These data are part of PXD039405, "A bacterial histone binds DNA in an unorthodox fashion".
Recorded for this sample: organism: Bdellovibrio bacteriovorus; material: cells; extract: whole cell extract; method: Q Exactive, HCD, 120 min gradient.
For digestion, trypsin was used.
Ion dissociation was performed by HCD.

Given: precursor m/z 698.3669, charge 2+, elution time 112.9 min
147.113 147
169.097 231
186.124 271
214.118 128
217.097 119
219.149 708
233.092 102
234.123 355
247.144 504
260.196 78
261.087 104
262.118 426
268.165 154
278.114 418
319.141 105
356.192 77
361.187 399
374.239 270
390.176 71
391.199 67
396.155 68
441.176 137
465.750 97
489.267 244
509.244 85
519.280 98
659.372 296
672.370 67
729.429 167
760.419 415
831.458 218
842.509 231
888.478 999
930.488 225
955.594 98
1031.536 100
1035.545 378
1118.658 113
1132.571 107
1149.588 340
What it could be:
- VFNFGATGIDNIK: 99%
PTMs: none | Formula: C64H98N16O19 | Calculated mass: 1394.7194 Da | Mass error: -0.1 ppm | Intensity explained: 66% | Backbone bonds with an ion: 10 of 12 | Source protein: Putative UDP-N-acetylglucosamine-2-epimerase NeuC (neuC, Q6MMF3) | Residues: 171-183 | Organism: Bdellovibrio bacteriovorus | Order not fixed by the main ion series: V1-F2, G8-I9
Assignments: 147.113: y1 +K; 260.196: y2 +I; 374.239: y3 +N; 489.267: y4 +D; 659.372: y6 +GI; 760.419: y7 +T; 831.458: y8 +A; 888.478: y9 +G; 1035.545: y10 +F; 1149.588: y11 +N; 247.144: b2 +VF; 361.187: b3 +N; 1132.571: y11-NH3; 219.149: a2; 234.123: FN-CO internal; 262.118: FN internal; 319.141: NFG internal; 390.176: NFGA internal
Probable co-eluting peptide: YNYLINQLNIK, charge 2, m/z 698.38; its peaks: 278.114: b2; 441.176: b3; 729.429: y6; 842.509: y7; 955.594: y8; 1118.658: y9